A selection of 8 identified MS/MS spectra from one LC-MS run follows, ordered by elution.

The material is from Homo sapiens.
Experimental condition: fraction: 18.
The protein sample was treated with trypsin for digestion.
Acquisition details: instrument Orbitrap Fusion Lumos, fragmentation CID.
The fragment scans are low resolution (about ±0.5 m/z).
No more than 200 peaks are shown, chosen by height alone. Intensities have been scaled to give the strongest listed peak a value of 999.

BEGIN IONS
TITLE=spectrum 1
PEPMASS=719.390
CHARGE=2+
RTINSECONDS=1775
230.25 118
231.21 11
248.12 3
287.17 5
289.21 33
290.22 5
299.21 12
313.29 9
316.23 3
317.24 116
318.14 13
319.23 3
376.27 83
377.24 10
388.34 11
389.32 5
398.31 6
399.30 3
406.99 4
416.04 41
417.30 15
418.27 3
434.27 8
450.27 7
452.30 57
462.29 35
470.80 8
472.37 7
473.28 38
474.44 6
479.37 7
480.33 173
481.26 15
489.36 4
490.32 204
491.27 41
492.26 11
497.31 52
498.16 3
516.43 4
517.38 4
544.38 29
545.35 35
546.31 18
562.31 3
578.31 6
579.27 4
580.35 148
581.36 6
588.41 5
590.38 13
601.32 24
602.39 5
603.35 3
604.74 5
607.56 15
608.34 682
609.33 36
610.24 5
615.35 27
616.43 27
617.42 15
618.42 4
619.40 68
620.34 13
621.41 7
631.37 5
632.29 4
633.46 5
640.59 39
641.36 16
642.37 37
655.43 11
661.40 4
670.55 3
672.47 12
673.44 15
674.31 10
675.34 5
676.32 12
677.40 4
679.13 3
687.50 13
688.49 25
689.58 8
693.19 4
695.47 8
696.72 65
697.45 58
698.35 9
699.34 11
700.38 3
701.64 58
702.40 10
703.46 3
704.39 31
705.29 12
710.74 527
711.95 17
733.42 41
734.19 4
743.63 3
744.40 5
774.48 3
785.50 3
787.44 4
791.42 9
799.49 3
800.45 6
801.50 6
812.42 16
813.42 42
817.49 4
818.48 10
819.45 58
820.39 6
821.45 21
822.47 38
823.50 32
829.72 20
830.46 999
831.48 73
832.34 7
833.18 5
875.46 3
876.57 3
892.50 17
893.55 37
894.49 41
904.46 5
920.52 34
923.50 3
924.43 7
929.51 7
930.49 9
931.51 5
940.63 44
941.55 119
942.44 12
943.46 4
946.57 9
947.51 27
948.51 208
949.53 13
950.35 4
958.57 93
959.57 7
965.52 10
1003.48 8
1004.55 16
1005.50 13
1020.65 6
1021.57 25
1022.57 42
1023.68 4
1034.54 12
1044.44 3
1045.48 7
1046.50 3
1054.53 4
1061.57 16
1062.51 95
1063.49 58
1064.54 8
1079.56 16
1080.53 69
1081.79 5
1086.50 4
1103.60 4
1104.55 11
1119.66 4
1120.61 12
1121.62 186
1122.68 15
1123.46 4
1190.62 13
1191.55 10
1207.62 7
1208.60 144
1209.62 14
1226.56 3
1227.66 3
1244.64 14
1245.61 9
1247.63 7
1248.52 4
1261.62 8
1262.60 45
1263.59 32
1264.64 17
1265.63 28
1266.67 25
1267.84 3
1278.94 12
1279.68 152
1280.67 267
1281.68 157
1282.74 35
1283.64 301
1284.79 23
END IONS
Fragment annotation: y1 +K[TMT6plex] 376.27, y2 +N 490.32, y3 +E 619.40, y4 +N 733.42, y5 +P 830.46, y6 +Q 958.57, y7 +Y 1121.62, b1 +[TMT6plex]-S 317.24, b2 +Y 480.33, b3 +Q 608.34, b5 +PN 819.45, b6 +E 948.51, b7 +N 1062.51, y2-NH3 473.28, y3-H2O 601.32, y5-NH3 813.42, y6-H2O 940.63, y6-NH3 941.55, b2-H2O 462.29, a1 289.21, a2 452.30, a3 580.35, a6 920.52, p-H2O^2 710.74, y1 M+1 377.24, y2-NH3 M+1 474.44, b2 M+1 481.26, y2 M+1 491.27, y3-H2O M+1 602.39, b3 M+1 609.33, y3 M+1 620.34, b5 M+1 820.39, y5 M+1 831.48, y6-NH3 M+1 942.44, b6 M+1 949.53, y6 M+1 959.57, b7 M+1 1063.49, y7 M+1 1122.68
Sequence: [TMT6plex]-SYQPNENK[TMT6plex] - 99%
PTMs: a TMT 6/10/11-plex tag on the N-terminus and a TMT 6/10/11-plex tag on K8; Share of listed intensity explained: 58%; Backbone bonds with an ion: 7 of 7; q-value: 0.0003; Protein: Protein FAM83B (FAM83B, Q5T0W9); Residues the ladder does not order: none

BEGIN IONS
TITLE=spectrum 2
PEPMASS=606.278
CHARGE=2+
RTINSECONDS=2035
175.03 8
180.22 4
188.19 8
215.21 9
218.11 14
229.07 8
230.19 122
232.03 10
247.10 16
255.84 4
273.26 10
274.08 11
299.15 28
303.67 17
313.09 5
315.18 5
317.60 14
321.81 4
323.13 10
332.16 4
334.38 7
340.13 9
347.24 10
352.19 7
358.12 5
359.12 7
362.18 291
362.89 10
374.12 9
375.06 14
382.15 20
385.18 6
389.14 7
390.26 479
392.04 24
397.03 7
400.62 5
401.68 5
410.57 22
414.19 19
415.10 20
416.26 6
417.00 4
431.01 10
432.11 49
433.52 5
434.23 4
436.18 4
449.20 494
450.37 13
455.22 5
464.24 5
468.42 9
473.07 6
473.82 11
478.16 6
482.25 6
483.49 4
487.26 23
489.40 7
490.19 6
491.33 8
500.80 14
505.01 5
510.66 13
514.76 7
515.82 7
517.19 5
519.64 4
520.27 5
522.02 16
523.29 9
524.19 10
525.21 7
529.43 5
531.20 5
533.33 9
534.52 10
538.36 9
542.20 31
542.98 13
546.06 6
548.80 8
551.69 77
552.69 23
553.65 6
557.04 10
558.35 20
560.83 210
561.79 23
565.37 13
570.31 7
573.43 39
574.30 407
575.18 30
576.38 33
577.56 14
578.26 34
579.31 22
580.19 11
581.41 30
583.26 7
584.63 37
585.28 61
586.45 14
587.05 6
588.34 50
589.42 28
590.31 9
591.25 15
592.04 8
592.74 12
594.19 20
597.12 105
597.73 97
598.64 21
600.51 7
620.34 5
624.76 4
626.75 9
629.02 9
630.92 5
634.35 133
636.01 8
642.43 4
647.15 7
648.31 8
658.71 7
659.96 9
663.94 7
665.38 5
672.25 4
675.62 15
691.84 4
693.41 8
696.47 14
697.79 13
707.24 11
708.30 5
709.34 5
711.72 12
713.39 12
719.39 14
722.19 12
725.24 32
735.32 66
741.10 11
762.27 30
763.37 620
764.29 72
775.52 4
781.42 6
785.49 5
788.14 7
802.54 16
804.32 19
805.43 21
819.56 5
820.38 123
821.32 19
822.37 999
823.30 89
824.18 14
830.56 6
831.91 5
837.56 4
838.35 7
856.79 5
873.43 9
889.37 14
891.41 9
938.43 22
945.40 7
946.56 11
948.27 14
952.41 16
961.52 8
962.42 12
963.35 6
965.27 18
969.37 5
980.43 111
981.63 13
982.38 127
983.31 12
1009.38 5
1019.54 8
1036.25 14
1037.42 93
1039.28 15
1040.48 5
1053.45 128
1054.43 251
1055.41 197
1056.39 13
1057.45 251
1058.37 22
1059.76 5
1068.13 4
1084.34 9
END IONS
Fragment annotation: y3 +C[Carbamidomethyl]GR 392.04, y4 +G 449.20, y5 +E 578.26, y6 +F 725.24, y7 +P 822.37, b1 +[TMT6plex]-C[Carbamidomethyl] 390.26, b2 +P 487.26, b3 +F 634.35, b4 +E 763.37, b5 +G 820.38, b6 +C[Carbamidomethyl] 980.43, b7 +G 1037.42, y4-NH3 432.11, y7-NH3 805.43, a1 362.18, p-H2O^2 597.12, y4 M+1 450.37, b4 M+1 764.29, b5 M+1 821.32, y7 M+1 823.30, b6 M+1 981.63
Sequence: [TMT6plex]-C[Carbamidomethyl]PFEGC[Carbamidomethyl]GR - 99%
PTMs: a TMT 6/10/11-plex tag on the N-terminus, carbamidomethylation on C1 and carbamidomethylation on C6; Share of listed intensity explained: 50%; Backbone bonds with an ion: 7 of 7; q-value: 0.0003; Residues the ladder does not order: none

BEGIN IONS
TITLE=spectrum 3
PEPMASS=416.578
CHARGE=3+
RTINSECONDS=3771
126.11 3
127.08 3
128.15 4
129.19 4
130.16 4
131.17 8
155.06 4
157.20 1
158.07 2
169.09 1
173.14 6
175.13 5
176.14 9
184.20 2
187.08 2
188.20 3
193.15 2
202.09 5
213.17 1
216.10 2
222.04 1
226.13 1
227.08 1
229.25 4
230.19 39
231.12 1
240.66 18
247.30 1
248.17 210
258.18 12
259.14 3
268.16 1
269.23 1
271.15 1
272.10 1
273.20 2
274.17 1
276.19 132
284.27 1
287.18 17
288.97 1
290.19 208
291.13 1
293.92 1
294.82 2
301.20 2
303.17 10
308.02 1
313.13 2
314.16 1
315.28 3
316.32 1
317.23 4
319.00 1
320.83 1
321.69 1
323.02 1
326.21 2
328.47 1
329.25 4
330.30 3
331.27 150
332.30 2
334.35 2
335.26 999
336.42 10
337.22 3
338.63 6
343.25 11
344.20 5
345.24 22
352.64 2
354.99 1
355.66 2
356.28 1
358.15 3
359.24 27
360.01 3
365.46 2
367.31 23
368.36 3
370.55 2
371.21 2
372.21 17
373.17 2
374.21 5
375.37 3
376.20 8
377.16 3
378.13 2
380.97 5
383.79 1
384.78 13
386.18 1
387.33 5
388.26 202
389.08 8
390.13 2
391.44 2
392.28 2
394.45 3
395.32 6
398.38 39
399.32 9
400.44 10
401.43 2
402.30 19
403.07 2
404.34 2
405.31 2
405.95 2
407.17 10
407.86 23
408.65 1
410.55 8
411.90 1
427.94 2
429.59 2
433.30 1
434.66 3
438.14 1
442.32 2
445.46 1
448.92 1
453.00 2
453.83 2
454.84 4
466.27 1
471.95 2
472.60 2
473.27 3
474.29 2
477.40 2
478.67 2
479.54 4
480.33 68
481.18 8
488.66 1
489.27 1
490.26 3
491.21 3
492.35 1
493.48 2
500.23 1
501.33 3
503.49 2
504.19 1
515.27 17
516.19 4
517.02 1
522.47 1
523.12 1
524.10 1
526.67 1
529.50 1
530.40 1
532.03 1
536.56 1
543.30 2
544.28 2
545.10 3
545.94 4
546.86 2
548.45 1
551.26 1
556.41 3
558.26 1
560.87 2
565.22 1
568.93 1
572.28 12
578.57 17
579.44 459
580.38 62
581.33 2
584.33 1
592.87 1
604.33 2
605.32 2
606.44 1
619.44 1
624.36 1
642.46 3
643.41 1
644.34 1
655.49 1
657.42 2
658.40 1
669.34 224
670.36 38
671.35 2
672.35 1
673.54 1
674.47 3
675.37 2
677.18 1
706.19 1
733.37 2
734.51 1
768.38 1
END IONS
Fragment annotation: y6 669.34, y6^2 335.26, b2 +[TMT6plex]-HL 480.33, b3 +V 579.44, b3^2 290.19, b2 M+1 481.18, b3 M+1 580.38, y6 M+1 670.36
Sequence: [TMT6plex]-HLVPGPWGR - 99%
PTMs: a TMT 6/10/11-plex tag on the N-terminus; Share of listed intensity explained: 59%; Backbone bonds with an ion: 2 of 8; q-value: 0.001; Protein: 25-hydroxyvitamin D-1 alpha hydroxylase, mitochondrial (CYP27B1, O15528); Residues the ladder does not order: H1-L2, P4-R9

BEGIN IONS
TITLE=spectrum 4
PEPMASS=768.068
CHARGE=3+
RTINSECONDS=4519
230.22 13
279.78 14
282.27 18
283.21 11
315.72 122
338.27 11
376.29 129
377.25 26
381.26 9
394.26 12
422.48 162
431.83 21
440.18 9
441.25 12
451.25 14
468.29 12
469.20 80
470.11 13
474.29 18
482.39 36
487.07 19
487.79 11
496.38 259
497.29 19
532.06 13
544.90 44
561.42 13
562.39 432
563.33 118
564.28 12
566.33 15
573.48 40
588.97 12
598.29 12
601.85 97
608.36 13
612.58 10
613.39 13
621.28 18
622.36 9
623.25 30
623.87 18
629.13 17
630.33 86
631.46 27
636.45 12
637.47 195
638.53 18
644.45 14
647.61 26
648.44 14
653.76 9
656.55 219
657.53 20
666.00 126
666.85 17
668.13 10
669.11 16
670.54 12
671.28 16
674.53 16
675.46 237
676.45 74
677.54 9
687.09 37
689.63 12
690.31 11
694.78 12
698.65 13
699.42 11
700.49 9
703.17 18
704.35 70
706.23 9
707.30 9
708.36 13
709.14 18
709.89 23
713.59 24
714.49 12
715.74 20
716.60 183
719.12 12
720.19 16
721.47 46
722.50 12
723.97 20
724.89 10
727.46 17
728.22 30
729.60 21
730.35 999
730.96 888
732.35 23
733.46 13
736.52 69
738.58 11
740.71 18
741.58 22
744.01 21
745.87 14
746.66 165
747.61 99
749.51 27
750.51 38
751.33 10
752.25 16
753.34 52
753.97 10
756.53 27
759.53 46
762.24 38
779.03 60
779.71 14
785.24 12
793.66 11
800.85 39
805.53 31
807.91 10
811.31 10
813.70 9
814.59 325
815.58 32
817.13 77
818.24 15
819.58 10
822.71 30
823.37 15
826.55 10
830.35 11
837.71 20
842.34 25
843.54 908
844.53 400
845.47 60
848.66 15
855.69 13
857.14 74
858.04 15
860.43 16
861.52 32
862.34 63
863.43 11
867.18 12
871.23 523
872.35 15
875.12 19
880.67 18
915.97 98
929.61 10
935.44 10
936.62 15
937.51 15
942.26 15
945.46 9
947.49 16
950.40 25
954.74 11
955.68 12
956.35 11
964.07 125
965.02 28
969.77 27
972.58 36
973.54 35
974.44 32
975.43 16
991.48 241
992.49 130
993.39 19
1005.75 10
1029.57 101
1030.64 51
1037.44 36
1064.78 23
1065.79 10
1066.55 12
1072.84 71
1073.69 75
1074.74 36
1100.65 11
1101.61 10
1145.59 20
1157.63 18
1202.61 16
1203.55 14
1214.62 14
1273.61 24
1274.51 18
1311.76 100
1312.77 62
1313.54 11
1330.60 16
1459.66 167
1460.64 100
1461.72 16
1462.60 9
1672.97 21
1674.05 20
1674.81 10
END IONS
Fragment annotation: y1 +K[TMT6plex] 376.29, y2 +W 562.39, y3 +L 675.46, y4 +A 746.66, y5 +P 843.54, y5^2 422.48, y6 +E 972.58, y7 +G 1029.57, y11 1311.76, y11^2 656.55, y14 +MTE 1672.97, b3 +[TMT6plex]-RED 630.33, b3^2 315.72, b5 +MT 862.34, b5^2 431.83, b6 +E 991.48, b6^2 496.38, b7^2 +P 544.90, b8 +G 1145.59, b8^2 573.48, b9^2 +G 601.85, b10 +A 1273.61, b10^2 637.47, b11^2 +G 666.00, b12 +E 1459.66, b12^2 730.35, b13^2 +P 779.03, b14^2 +A 814.59, b15^2 +L 871.23, b16^2 +W 964.07, y1 M+1 377.25, y2 M+1 563.33, b3 M+1 631.46, y3 M+1 676.45, y4 M+1 747.61, y5 M+1 844.53, b5 M+1 863.43, b6 M+1 992.49, y7 M+1 1030.64, b10 M+1 1274.51, y11 M+1 1312.77, b12 M+1 1460.64, y14 M+1 1674.05
Sequence: [TMT6plex]-REDMTEPGGAGEPALWK[TMT6plex] - 99%
PTMs: a TMT 6/10/11-plex tag on the N-terminus and a TMT 6/10/11-plex tag on K17; Share of listed intensity explained: 63%; Backbone bonds with an ion: 13 of 16; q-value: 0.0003; Protein: Tudor and KH domain-containing protein (TDRKH, Q9Y2W6); Residues the ladder does not order: R1-D3, M4-T5

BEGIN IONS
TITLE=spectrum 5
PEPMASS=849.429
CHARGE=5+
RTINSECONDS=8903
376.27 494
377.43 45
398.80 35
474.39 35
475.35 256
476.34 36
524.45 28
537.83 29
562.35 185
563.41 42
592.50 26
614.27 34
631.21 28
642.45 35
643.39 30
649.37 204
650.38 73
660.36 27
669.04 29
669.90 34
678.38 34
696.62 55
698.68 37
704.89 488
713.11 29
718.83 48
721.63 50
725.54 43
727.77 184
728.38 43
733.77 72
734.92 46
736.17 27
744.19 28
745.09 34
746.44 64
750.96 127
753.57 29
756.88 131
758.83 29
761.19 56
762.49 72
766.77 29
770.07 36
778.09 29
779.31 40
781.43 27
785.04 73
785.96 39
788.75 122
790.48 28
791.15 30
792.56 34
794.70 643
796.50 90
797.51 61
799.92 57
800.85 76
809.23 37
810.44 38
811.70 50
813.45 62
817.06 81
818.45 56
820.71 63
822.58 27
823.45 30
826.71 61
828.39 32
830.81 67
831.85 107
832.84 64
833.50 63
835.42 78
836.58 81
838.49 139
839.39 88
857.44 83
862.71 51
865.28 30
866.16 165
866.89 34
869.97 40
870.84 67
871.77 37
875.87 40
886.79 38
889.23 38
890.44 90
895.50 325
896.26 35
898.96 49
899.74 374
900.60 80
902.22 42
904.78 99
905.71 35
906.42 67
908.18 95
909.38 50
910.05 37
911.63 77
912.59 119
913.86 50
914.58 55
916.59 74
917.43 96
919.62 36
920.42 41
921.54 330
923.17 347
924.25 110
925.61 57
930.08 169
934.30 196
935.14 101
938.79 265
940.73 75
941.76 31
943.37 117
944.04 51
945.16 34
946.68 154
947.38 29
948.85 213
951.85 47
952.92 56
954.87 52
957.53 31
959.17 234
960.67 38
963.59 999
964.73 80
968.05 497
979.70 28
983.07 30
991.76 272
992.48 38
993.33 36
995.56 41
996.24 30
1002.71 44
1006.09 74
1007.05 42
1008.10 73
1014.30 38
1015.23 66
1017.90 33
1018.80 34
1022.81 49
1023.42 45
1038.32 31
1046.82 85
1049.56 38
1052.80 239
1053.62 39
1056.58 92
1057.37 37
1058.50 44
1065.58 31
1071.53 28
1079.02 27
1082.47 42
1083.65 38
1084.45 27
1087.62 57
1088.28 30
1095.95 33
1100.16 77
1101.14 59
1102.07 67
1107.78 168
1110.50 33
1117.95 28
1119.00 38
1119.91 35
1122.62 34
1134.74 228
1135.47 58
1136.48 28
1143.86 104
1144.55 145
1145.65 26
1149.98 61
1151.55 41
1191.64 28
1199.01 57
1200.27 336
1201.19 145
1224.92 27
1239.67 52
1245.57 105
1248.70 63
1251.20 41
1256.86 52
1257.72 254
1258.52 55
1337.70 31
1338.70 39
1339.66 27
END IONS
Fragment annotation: y1 +K[TMT6plex] 376.27, y2 +V 475.35, y3 +S 562.35, y4 +S 649.37, y5 +F 796.50, y13^2 866.16, y14^2 +N 923.17, b17^2 1143.86, b18^2 +I 1200.27, b17-H2O^2 1134.74, a7 917.43, b15^2 or b8-H2O 1056.58, y1 M+1 377.43, y2 M+1 476.34, y3 M+1 563.41, y4 M+1 650.38
Sequence: [TMT6plex]-IVSDGEDEDDSFK[TMT6plex]DTSSINPFNTSLFQFSSVK[TMT6plex] - 90%
PTMs: a TMT 6/10/11-plex tag on the N-terminus, a TMT 6/10/11-plex tag on K13 and a TMT 6/10/11-plex tag on K32; Share of listed intensity explained: 16%; Backbone bonds with an ion: 8 of 31; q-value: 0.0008; Protein: DNA excision repair protein ERCC-6-like (ERCC6L, Q2NKX8); Residues the ladder does not order: I1-S17, P20-Q27

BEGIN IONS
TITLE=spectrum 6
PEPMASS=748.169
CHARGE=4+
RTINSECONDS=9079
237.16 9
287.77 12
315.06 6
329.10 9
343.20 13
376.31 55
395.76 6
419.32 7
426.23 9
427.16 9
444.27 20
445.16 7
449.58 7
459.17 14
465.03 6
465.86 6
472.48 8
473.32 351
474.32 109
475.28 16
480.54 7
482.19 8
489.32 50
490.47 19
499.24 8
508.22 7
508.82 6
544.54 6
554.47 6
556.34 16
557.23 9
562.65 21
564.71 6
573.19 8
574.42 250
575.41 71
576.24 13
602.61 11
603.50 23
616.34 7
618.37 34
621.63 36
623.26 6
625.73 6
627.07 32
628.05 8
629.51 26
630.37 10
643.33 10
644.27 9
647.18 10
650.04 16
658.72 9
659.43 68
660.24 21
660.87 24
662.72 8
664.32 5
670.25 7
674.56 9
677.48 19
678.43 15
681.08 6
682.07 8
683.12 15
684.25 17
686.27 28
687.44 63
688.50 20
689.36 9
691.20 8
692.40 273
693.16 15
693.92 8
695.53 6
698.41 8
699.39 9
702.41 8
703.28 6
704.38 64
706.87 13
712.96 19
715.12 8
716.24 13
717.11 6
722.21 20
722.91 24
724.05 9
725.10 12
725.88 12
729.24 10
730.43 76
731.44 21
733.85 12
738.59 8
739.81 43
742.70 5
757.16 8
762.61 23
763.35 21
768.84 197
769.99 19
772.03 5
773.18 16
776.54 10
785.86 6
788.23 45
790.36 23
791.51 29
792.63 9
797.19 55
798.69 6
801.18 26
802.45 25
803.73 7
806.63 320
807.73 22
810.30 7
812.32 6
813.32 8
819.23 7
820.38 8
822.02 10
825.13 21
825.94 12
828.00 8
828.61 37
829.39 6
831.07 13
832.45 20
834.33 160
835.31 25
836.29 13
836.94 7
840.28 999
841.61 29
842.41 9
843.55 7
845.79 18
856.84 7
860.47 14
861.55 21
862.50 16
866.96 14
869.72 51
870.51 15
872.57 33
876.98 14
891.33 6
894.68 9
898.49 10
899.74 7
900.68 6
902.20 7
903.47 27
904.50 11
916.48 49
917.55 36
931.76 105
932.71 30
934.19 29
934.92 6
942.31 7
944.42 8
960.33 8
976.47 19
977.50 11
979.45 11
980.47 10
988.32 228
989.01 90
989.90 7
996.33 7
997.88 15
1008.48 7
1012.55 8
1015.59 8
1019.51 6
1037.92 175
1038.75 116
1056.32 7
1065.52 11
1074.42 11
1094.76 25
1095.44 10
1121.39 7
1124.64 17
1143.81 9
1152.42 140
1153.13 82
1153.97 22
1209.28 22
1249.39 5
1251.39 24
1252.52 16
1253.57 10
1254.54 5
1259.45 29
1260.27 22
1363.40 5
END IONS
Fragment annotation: y1 +K[TMT6plex] 376.31, y2 +P 473.32, y3 +T 574.42, y4 +I 687.44, y5 +D 802.45, y6 +N 916.48, b7^2 629.51, b14^2 1037.92, b15^2 +N 1094.76, b16^2 +D 1152.42, b12^2 or y14^2 931.76, b13^2 or y15^2 988.32, y2 M+1 474.32, y3 M+1 575.41, y4 M+1 688.50, y6 M+1 917.55
Sequence: [TMT6plex]-K[TMT6plex]LIDSLEWMDDGLVNDITPK[TMT6plex] - 99%
PTMs: a TMT 6/10/11-plex tag on the N-terminus, a TMT 6/10/11-plex tag on K1 and a TMT 6/10/11-plex tag on K20; Share of listed intensity explained: 26%; Backbone bonds with an ion: 7 of 19; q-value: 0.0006; Protein: Fatty acyl-CoA reductase 1 (FAR1, Q8WVX9); Residues the ladder does not order: K1-E7, W8-V14

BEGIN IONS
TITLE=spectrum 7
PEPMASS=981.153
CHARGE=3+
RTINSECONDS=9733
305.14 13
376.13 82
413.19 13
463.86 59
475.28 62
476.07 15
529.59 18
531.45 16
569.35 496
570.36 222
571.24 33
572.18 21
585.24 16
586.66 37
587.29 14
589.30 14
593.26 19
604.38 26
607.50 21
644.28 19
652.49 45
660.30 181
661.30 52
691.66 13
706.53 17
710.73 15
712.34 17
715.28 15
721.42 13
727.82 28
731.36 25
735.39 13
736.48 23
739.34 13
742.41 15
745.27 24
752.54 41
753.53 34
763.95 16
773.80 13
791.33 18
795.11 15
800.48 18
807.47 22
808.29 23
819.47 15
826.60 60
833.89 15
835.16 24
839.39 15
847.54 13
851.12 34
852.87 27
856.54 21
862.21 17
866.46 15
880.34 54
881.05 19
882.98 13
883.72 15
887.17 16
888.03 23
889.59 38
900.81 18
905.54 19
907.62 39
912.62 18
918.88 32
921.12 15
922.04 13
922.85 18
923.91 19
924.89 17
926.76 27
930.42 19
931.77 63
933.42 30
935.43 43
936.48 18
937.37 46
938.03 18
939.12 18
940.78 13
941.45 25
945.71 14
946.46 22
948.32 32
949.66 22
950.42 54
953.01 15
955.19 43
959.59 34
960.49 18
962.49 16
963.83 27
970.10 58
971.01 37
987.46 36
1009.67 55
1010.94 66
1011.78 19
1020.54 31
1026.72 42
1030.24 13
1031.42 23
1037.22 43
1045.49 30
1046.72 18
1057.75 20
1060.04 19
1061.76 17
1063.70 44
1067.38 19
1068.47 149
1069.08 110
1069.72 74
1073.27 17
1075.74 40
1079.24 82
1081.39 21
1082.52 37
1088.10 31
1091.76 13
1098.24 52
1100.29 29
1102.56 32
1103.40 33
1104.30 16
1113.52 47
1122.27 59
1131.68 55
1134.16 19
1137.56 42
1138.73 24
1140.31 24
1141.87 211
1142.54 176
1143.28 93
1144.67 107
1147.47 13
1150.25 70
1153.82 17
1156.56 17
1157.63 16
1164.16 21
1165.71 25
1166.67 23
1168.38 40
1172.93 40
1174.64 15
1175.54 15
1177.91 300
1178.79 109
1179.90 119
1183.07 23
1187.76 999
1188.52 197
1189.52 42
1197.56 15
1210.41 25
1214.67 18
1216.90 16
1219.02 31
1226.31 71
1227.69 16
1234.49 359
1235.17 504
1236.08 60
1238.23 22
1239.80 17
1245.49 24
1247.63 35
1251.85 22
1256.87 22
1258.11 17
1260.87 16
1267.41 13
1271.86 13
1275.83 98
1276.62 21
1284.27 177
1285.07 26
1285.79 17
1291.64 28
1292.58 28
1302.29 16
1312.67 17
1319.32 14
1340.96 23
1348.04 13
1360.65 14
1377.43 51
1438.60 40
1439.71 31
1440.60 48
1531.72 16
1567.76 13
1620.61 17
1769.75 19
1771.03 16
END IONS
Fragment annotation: y5 569.35, y6 +K[TMT6plex] 926.76, y7 +M 1057.75, y11^2 752.54, y16^2 1068.47, y17^2 +F 1141.87, y19^2 +NA 1234.49, b3 +[Acetyl]-M[Oxidation]DA 376.13, b4 +V 475.28, b6 +NA 660.30, b7 +F 807.47, b11 1291.64, b12 +F 1438.60, b19^2 1235.17, b9-H2O 1031.42, y5 M+1 570.36, b6 M+1 661.30, b11 M+1 1292.58, b12 M+1 1439.71
Sequence: [Acetyl]-M[Oxidation]DAVNAFNQELFSLMDMK[TMT6plex]PPISR - 99%
PTMs: acetylation on the N-terminus, oxidation on M1 and a TMT 6/10/11-plex tag on K18; Share of listed intensity explained: 27%; Backbone bonds with an ion: 10 of 22; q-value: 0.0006; Protein: SR-related and CTD-associated factor 4 (SCAF4, O95104); Residues the ladder does not order: M1-A3, N5-A6, N8-L11, S13-D16, P20-R23

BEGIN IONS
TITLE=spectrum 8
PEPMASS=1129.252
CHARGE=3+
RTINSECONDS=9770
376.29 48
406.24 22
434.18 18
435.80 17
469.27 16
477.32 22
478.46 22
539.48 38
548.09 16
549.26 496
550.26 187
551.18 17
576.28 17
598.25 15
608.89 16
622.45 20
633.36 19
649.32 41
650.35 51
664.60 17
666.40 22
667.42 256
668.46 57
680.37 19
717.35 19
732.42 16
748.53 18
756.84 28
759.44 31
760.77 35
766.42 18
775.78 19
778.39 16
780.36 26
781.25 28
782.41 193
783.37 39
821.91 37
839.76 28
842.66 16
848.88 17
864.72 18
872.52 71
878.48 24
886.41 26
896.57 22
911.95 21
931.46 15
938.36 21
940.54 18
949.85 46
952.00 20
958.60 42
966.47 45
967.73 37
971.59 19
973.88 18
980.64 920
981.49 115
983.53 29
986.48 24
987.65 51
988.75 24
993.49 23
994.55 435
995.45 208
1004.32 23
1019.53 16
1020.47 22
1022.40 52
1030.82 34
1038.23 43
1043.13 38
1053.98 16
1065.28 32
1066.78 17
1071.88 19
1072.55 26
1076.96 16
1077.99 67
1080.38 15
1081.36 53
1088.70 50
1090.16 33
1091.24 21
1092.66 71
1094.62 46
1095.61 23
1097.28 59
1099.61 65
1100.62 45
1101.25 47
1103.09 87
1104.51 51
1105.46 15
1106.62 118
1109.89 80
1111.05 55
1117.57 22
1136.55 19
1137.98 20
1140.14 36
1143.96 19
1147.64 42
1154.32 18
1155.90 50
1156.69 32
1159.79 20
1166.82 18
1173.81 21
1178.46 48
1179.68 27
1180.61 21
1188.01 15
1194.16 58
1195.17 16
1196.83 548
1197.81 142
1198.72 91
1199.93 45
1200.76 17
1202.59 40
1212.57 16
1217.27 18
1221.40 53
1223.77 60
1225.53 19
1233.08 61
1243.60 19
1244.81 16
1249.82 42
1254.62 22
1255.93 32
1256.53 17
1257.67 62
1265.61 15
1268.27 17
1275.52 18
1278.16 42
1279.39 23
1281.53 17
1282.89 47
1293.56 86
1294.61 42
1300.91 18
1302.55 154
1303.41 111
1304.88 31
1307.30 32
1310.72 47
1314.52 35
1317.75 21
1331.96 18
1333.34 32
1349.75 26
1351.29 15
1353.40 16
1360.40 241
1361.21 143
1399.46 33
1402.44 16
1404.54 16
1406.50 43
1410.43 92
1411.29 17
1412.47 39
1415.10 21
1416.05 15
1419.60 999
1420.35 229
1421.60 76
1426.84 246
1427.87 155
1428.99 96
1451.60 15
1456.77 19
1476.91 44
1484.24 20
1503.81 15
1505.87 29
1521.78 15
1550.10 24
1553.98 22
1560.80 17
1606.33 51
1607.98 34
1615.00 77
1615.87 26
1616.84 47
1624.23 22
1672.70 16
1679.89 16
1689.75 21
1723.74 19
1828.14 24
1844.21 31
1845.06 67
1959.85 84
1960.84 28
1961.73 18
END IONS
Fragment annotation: y1 +K[TMT6plex] 376.29, y3 +QY 667.42, y4 +D 782.41, y6 +PD 994.55, y13^2 952.00, y14 +G 1959.85, y14^2 980.64, y16^2 +LD 1094.62, y19^2 +NLV 1257.67, y22^2 +PLL 1419.60, y23^2 +D 1476.91, b3 +[TMT6plex]-GFD 549.26, b5 +PL 759.44, b6 +L 872.52, b8 +NL 1099.61, b11 +VLD 1426.84, b19^2 1196.83, b21^2 +PD 1302.55, b22^2 +D 1360.40, b24^2 +QY 1505.87, y3-NH3 650.35, y22-H2O^2 1410.43, b21-H2O^2 1293.56, a2 406.24, b3 M+1 550.26, y3 M+1 668.46, y4 M+1 783.37, y6 M+1 995.45, b8 M+1 1100.62, b11 M+1 1427.87, y14 M+1 1960.84
Sequence: [TMT6plex]-GFDPLLNLVLDGTIEYMRDPDDQYK[TMT6plex] - 99%
PTMs: a TMT 6/10/11-plex tag on the N-terminus and a TMT 6/10/11-plex tag on K25; Share of listed intensity explained: 51%; Backbone bonds with an ion: 12 of 24; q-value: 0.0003; Protein: U6 snRNA-associated Sm-like protein LSm7 (LSM7, Q9UK45); Residues the ladder does not order: G1-F2, P4-L5, N7-L8, L10-D11, T13-D19, P20-D21, Q23-Y24